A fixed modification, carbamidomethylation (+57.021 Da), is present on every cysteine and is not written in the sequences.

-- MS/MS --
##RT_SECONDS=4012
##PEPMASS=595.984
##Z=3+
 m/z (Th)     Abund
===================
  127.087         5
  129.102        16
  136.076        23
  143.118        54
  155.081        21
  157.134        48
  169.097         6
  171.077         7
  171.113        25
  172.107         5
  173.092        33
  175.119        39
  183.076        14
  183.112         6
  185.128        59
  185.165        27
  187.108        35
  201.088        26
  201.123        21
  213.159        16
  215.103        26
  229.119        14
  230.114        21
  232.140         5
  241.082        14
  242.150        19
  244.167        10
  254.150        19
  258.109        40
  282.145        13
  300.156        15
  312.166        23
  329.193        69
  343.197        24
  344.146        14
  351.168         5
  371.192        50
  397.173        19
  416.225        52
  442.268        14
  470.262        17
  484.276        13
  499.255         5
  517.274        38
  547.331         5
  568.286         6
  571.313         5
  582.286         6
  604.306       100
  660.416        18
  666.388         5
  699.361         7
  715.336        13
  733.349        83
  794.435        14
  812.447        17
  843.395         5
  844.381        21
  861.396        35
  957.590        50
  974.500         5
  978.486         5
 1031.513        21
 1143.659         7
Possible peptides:
1. IAADIVTAGLQESTSPGR 0.99
PTMs: none; Molecular formula: C75H128N22O28; Bond coverage: 12 of 17; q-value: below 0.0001; Residues whose order the peaks leave open: I1-A2, A3-D4, V6-A8, L10-Q11
Fragment annotation:
604.31 y6
733.35 y7
329.19 y3
185.13 b2
143.12 GL-CO internal
416.23 y4
371.19 b4
157.13 a2
258.11 QE internal
175.12 y1
517.27 y5
173.09 TA internal
185.17 IV-CO internal
171.11 GL internal
343.20 a4
312.17 y3-NH3
201.12 VT internal
230.11 TAG internal
844.38 y8-NH3
1031.51 y10
155.08 PG internal
242.15 LQ internal
812.45 b9
213.16 IV internal
300.16 ADI internal
794.44 b9-H2O
229.12 DI internal
484.28 b5
715.34 y7-H2O
183.11 VT-H2O internal
127.09 PG-CO internal
666.39 b7-H2O
843.40 y8-H2O
232.14 y2

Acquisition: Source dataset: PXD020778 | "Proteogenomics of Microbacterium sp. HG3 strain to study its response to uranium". Source organism: Microbacterium sp. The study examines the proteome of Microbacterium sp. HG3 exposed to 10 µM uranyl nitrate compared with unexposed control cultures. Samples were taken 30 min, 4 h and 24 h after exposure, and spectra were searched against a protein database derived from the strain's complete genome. Proteolytic enzyme: trypsin. These spectra were measured on Q Exactive HF.